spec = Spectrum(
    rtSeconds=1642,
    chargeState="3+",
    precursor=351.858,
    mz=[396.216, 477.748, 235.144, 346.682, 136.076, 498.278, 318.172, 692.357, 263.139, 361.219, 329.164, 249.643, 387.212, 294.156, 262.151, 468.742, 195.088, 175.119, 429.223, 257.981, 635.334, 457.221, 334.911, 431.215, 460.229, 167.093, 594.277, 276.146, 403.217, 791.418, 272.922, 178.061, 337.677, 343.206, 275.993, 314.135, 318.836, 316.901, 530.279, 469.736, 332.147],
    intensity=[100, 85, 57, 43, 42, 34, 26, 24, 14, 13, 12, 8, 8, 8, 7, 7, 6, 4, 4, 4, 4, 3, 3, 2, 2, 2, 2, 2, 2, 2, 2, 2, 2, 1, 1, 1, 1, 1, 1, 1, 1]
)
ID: VYVGHHVSR, near certain
PTMs: none | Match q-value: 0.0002 | Protein: Polyadenylate-binding protein, cytoplasmic and nuclear (pab1, P31209) | Protein's organism: Schizosaccharomyces pombe
Ions assigned:
  175.119 y1
  262.151 y2
  361.219 y3
  498.278 y4
  249.643 y4++
  635.334 y5
  318.172 y5++
  692.357 y6
  346.682 y6++
  396.216 y7++
  477.748 y8++
  318.836 y8+++
  263.139 b2
  343.206 y3-H2O
  337.677 y6-H2O++
  387.212 y7-H2O++
  468.742 y8-H2O++
  235.144 a2
  167.093 internal GH-CO
  195.088 internal GH
  294.156 internal VGH
  332.147 internal GHH
  431.215 internal VGHH
  457.221 internal YVGH
  136.076 immonium Y

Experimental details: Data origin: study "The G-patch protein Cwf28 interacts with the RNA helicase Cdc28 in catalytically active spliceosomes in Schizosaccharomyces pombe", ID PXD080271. Source organism: Schizosaccharomyces pombe. Experimental condition: strain: h- cwf28-TAP::KanMX4; genotype: Cwf28 C-terminally TAP-tagged; material: tandem affinity purification eluate from cells; treatment: bait: Cwf28-TAP; medium: YE + 5S, 32 °C; extract: tandem affinity purification, tryptic digest. The proteins were cleaved with trypsin. MS instrument: LTQ Orbitrap Elite | fragmentation: HCD.